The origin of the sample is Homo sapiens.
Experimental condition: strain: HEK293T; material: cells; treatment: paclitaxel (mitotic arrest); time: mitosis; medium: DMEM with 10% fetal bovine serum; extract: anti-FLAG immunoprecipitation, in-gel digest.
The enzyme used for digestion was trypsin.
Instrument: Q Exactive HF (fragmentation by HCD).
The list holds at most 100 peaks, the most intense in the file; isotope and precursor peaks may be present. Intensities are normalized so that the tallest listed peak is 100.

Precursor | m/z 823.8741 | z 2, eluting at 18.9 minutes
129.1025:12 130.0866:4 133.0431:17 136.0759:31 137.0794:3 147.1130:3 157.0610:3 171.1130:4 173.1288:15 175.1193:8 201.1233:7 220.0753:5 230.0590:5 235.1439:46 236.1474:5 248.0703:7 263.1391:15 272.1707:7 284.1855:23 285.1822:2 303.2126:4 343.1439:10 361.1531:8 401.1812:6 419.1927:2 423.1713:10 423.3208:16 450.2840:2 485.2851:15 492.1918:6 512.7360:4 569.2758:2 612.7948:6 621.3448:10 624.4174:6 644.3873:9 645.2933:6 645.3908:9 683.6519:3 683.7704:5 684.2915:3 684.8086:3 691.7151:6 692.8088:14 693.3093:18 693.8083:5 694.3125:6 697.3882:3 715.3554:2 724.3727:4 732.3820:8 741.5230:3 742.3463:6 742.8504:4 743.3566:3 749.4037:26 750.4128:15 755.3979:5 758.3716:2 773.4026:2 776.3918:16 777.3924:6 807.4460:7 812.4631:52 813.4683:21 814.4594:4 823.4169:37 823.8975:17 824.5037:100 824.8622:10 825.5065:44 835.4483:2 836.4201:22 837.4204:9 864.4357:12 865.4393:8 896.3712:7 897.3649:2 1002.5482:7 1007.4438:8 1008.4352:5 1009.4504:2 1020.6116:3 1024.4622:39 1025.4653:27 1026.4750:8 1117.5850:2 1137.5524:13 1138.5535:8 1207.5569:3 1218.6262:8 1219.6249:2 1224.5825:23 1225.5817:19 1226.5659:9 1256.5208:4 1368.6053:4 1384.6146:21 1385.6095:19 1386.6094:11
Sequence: YVC[+57.0215]SIC[+57.0215]DQGNFRK (0.99)
Modifications: carbamidomethylation on C3 and carbamidomethylation on C6
Formula: C69H107N21O22S2
Calculated monoisotopic mass: 1645.7341 Da
Share of listed intensity explained: 50%
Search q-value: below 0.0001
From protein: Zinc finger and BTB domain-containing protein 1 (ZBTB1, Q9Y2K1)
Residues: 634-646
Residues whose order the peaks leave open: G9-N10
Explained peaks: 235.1439 a2, 1024.4622 y8, 136.0759 immonium Y, 1025.4653 y8 M+1, 749.4037 y6, 1224.5825 y10, 1384.6146 y11, 1225.5817 y10 M+1, 1385.6095 y11 M+1, 693.3093 y11²⁺ M+1, 133.0431 immonium C(cam), 173.1288 SI-CO internal, 263.1391 b2, 750.4128 y6 M+1, 692.8088 y11²⁺, 1137.5524 y9, 864.4357 y7, 129.1025 y1-H2O, 1386.6094 y11 M+2, 621.3448 y5, 423.1713 b3, 343.1439 C[+57.0215]SI-H2O internal, 1138.5535 y9 M+1, 732.3820 y6-NH3, 1026.4750 y8 M+2, 1007.4438 y8-NH3, 361.1531 C[+57.0215]SI internal, 865.4393 y7 M+1, 248.0703 C[+57.0215]S internal, 201.1233 SI internal, 612.7948 y10²⁺, 742.3463 y12²⁺, 492.1918 b4-H2O, 694.3125 y11²⁺ M+3, 230.0590 C[+57.0215]S-H2O internal, 693.8083 y11²⁺ M+2, 220.0753 C[+57.0215]S-CO internal, 236.1474 a2 M+1, 512.7360 y8²⁺, 303.2126 y2, 130.0866 y1-NH3, 742.8504 y12²⁺ M+1, 684.2915 y11-NH3²⁺, 743.3566 y12²⁺ M+2, 147.1130 y1, 137.0794 immonium Y M+1, 1207.5569 y10-NH3, 450.2840 y3, 569.2758 y9²⁺